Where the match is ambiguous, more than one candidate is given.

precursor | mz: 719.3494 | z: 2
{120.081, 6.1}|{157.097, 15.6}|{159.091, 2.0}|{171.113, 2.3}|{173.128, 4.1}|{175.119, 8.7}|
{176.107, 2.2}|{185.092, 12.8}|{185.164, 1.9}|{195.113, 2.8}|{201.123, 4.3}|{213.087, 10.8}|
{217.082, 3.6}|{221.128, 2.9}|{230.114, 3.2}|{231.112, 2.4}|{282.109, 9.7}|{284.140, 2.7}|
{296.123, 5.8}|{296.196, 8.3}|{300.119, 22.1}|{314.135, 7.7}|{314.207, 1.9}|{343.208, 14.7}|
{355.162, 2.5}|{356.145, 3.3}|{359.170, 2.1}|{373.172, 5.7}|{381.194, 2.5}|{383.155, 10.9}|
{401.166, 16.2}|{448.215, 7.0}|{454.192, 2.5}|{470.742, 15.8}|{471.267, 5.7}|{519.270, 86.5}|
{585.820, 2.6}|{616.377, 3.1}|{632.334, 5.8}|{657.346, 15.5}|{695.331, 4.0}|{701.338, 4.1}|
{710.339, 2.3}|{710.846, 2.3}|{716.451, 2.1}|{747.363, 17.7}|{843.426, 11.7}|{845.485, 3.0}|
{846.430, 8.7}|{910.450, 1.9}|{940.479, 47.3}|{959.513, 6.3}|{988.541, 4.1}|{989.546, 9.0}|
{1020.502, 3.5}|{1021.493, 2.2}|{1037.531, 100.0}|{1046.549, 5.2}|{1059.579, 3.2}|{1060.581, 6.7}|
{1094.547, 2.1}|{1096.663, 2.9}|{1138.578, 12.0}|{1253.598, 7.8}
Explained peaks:
  175.12 y1
  343.21 y3
  471.27 y4
  657.35 y5
  843.43 y6
  940.48 y7
  470.74 y7^2+
  1037.53 y8
  519.27 y8^2+
  1138.58 y9
  1253.60 y10
  185.09 b2
  300.12 b3
  401.17 b4
  1020.50 y8-NH3
  282.11 b3-H2O
  383.16 b4-H2O
  157.10 a2
  373.17 a4
  710.34 precursor-H2O^2+
  195.11 int PP
  213.09 int PD
  217.08 int DT
  284.14 int PW
  296.12 int PDT-H2O
  314.14 int PDT
  381.19 int PPW
  695.33 int PPWWQ
  159.09 W immonium
  710.85 precursor-H2O^2+ isotope
Peptide: SPDTPPWWQPAR (secure)
Modified residues: none; Intensity explained: 76%; Cleavages seen: 9 of 11; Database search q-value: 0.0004; Precursor neutral mass: 1436.684 Da

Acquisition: The enzyme used for digestion was trypsin. Instrument = Orbitrap Fusion.